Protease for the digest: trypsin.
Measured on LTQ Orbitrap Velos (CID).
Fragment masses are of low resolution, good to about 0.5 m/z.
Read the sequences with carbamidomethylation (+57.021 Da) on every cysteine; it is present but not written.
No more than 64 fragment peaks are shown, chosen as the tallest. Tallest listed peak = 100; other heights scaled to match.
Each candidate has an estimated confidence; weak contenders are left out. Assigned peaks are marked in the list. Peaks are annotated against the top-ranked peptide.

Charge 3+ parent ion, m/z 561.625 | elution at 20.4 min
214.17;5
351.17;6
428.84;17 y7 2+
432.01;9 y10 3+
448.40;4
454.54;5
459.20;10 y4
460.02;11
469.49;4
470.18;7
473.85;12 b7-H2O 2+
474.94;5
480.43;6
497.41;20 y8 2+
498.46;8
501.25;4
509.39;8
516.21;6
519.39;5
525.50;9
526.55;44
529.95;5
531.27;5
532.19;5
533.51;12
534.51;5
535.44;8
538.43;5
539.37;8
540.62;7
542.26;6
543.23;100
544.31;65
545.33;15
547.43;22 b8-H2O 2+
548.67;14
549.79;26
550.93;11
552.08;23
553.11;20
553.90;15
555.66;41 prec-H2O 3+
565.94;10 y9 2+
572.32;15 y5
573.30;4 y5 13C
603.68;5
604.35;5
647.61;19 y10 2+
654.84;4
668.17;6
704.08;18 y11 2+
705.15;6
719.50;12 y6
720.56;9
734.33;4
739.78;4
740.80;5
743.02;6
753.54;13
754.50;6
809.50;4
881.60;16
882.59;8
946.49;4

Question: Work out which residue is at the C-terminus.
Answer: R, that is, arginine.

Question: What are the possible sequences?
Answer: EFLYHHHFLQVGR, probability 0.99

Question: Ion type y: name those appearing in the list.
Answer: y4, y5, y6, y7, y8, y9, y10 and y11.